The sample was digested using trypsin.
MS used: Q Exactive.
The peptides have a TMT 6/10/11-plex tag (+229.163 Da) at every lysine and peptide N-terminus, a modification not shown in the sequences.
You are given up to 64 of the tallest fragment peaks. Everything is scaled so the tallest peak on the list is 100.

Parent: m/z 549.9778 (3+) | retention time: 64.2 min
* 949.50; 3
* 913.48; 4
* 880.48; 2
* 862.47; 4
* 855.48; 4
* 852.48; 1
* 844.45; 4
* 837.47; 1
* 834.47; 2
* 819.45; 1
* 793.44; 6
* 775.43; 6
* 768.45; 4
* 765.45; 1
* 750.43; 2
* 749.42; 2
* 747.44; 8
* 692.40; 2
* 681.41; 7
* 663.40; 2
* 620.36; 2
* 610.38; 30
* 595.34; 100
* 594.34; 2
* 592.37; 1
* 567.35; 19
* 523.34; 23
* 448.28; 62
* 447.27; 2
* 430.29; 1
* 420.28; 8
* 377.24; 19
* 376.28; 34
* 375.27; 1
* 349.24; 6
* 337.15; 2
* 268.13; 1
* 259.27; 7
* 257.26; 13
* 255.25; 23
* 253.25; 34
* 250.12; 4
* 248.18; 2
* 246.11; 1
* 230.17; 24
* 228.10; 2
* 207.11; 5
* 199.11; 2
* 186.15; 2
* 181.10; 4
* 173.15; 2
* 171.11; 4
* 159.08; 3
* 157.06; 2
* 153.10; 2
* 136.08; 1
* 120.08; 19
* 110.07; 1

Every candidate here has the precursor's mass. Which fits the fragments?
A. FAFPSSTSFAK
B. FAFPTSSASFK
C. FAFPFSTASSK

It's B: FAFPTSSASFK.

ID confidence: 0.99
Fragment assignments: y1 at 376.28 | y2 at 523.34 | y3 at 610.38 | y4 at 681.41 | y5 at 768.45 | y6 at 855.48 | b1 at 377.24 | b2 at 448.28 | b3 at 595.34 | b4 at 692.40 | b5 at 793.44 | b6 at 880.48 | y3-18 at 592.37 | y4-18 at 663.40 | y5-18 at 750.43 | y6-18 at 837.47 | b5-18 at 775.43 | b6-18 at 862.47 | b7-18 at 949.50 | a1 at 349.24 | a2 at 420.28 | a3 at 567.35 | a5 at 765.45 | a6 at 852.48 | int SA at 159.08 | int PT-28 at 171.11 | int PT-18 at 181.10 | int PT at 199.11 | int SSA-18 at 228.10 | int SSA at 246.11 | F immonium at 120.08 | tag ion at 230.17